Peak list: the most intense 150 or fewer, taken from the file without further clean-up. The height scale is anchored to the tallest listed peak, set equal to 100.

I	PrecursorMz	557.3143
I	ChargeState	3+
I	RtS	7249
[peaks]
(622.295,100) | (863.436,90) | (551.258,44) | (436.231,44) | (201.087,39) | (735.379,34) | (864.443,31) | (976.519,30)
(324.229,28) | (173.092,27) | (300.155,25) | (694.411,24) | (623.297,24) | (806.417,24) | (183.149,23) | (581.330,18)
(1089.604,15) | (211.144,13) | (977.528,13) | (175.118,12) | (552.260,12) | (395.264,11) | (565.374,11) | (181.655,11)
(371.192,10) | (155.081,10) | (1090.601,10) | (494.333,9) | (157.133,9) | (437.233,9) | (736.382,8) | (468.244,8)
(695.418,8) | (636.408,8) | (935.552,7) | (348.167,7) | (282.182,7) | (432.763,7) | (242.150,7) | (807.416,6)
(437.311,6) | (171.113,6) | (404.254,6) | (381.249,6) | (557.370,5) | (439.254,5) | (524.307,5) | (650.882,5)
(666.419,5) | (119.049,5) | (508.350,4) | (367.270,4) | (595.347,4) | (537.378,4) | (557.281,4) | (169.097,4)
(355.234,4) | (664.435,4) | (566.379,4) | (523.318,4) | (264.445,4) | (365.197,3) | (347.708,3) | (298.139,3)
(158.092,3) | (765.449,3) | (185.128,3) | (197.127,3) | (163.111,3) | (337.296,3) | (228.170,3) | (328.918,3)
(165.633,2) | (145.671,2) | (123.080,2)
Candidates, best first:
#1 AEVAPILLGAIADAW[Trp->Kynurenin]R 0.90
Formula: C76H124N20O22; Calculated monoisotopic mass: 1668.9199 Da; Error: +0.7 ppm; Bonds covered: 14 of 15; Taxon: Mycobacterium tuberculosis; Stretches of unproven order: A1-E2
Assignments: {"157.13": "int(AI-CO)", "158.09": "y1-NH3+", "169.10": "int(AP)", "171.11": "int(VA)", "173.09": "a2+", "175.12": "y1+", "183.15": "int(PI-CO)", "185.13": "int(AI)", "201.09": "b2+", "211.14": "int(PI)", "242.15": "int(LGA)", "282.18": "int(API)", "300.16": "b3+", "324.23": "int(PIL)", "348.17": "y2-NH3+", "355.23": "int(LLGA)", "365.20": "y2+", "371.19": "b4+", "381.25": "int(VAPI)", "395.26": "int(APIL)", "436.23": "y3+", "437.23": "y3+ M+1", "437.31": "int(PILL)", "468.24": "b5+", "494.33": "int(PILLG)", "551.26": "y4+", "552.26": "y4+ M+1", "565.37": "int(PILLGA)", "566.38": "int(PILLGA) M+1", "581.33": "b6+", "622.30": "y5+", "623.30": "y5+ M+1", "666.42": "a7+", "694.41": "b7+", "695.42": "b7+ M+1", "735.38": "y6+", "736.38": "y6+ M+1", "806.42": "y7+", "807.42": "y7+ M+1", "863.44": "y8+", "864.44": "y8+ M+1", "935.55": "b10+", "976.52": "y9+", "977.53": "y9+ M+1", "1089.60": "y10+", "1090.60": "y10+ M+1"}

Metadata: The sample originates from Mycobacterium tuberculosis H37Rv. The sample was digested using trypsin. Tandem mass spectra were obtained on Orbitrap Eclipse.